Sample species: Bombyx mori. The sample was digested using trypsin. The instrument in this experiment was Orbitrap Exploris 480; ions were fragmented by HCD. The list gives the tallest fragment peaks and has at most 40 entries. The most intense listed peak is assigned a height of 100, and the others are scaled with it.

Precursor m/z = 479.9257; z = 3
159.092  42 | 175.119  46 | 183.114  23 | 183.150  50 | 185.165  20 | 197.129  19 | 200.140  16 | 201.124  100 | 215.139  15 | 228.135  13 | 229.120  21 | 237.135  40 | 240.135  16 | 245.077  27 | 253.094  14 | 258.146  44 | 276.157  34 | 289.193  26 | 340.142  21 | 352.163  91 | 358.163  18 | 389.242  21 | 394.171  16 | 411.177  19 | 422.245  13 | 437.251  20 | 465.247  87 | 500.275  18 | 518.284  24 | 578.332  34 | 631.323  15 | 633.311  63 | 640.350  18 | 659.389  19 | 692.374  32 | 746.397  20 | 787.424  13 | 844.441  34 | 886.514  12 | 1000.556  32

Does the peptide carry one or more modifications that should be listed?
None.

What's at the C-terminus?
Lysine, written K.

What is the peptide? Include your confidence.
1) VHDILNIDEIEK (0.99)

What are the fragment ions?
200.140 [int LN-CO], 201.124 [int DI-CO], 228.135 [int LN], 229.120 [int DI], 237.135 [b2], 245.077 [int DE], 253.094 [int HD], 258.146 [y2-H2O], 276.157 [y2], 352.163 [b3], 358.163 [int IDE], 389.242 [y3], 437.251 [a4], 465.247 [b4], 500.275 [y4-H2O], 518.284 [y4], 578.332 [b5], 633.311 [y5], 692.374 [b6], 746.397 [y6]

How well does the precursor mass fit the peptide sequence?
Using the theoretical m/z of 479.9243, one obtains an error of +2.9 ppm.

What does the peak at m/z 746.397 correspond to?
The peak at m/z 746.397 is y6: the last 6 residues (IDEIEK), charge 1+.